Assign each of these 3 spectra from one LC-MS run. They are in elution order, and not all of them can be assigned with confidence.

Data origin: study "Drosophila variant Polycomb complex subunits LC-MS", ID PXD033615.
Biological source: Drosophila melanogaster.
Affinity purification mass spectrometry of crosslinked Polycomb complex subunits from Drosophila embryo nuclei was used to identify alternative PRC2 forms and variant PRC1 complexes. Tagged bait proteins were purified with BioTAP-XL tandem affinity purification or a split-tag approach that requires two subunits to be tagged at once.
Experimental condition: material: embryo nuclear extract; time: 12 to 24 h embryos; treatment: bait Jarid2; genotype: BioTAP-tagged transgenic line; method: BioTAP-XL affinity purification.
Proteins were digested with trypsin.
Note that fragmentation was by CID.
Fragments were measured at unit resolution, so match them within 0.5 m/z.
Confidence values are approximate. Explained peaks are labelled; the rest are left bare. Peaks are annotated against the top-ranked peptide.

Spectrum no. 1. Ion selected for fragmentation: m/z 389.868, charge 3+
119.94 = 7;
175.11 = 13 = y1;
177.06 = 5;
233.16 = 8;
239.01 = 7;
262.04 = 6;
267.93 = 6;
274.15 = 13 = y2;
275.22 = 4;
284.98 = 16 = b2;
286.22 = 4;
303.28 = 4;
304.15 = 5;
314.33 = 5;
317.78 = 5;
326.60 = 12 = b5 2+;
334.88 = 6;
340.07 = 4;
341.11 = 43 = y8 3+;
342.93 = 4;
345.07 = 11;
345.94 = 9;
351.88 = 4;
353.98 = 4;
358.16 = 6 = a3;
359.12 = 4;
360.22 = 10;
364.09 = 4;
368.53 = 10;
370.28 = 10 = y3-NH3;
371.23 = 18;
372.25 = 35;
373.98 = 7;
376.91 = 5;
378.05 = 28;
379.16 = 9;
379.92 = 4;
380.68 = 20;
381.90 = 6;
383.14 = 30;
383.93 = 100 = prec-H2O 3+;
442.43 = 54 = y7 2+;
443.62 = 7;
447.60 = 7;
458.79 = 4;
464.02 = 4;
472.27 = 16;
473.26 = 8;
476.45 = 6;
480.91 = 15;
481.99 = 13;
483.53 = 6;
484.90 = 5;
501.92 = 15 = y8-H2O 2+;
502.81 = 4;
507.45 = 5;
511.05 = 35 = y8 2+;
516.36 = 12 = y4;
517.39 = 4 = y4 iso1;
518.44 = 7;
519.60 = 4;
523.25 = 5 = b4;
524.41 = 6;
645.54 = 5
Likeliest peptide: FHTHEEIVR, probability 70%; else none of these, probability 30%
Neutral mass: 1166.582 Da

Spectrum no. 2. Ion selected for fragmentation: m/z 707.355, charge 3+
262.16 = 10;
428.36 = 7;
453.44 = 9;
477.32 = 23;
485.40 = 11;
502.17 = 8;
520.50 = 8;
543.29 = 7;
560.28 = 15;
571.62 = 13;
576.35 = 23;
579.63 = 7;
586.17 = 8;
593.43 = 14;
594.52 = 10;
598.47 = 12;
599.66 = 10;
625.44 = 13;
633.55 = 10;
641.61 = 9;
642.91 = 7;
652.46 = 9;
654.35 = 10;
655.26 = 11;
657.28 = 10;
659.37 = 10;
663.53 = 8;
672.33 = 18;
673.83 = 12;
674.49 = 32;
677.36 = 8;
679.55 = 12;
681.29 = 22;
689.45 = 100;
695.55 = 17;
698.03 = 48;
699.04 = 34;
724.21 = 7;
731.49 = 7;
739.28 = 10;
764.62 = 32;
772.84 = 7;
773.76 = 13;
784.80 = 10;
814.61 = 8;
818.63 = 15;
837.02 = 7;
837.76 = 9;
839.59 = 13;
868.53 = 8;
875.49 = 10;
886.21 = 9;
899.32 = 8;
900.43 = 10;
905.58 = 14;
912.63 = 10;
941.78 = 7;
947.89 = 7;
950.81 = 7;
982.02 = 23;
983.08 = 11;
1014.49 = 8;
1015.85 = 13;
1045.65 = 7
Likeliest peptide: no reliable match
Neutral mass: 2119.043 Da

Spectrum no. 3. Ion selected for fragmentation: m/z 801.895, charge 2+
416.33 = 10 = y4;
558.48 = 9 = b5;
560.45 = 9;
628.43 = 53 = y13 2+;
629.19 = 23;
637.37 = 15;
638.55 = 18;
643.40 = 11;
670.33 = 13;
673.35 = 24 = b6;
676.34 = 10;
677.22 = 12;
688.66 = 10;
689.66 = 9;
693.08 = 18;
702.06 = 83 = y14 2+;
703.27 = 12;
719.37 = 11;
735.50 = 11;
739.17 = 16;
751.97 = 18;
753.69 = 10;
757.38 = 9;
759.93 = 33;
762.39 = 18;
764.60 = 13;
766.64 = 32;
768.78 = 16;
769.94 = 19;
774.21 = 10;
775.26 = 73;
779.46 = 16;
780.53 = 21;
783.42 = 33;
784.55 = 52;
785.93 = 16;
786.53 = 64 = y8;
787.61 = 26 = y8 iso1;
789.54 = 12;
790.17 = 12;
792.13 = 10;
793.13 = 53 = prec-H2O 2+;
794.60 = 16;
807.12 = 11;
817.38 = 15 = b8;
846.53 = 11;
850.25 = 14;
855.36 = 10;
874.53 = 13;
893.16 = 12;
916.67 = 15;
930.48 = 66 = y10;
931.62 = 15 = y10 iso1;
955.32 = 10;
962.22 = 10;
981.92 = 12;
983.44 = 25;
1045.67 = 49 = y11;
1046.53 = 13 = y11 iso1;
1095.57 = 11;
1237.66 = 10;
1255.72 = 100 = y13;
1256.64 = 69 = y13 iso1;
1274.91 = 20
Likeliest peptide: SLM(+15.99)PLDGSPSSVSGPR, probability 90%
Intensity explained: 44%
Neutral mass: 1601.775 Da